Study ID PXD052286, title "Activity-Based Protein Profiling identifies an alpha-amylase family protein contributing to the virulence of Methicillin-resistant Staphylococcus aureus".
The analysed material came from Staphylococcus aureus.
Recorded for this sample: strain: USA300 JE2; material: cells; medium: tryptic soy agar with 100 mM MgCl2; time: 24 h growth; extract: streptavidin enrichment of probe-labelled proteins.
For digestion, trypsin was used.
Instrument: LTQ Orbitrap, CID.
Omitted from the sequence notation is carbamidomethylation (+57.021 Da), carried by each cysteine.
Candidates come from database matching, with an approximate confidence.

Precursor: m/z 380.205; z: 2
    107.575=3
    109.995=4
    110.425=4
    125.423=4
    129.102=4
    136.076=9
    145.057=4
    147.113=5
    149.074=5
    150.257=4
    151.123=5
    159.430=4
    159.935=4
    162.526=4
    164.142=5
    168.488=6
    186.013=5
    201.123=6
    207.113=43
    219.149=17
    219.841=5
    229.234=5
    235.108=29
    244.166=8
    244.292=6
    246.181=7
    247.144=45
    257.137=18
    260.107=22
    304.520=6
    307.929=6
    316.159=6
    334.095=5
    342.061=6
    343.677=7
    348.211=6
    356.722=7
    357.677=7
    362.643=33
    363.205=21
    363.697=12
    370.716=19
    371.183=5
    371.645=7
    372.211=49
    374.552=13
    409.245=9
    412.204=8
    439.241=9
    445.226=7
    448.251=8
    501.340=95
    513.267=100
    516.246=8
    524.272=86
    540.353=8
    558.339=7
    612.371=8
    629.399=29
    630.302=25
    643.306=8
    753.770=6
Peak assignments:
y1	147.11
y2	244.17
y5	513.27
y5^2	257.14
b2	247.14
b5	516.25
y1-18	129.10
a2	219.15
Suggested sequence: FVPGDPK - 0.50; or other - 0.50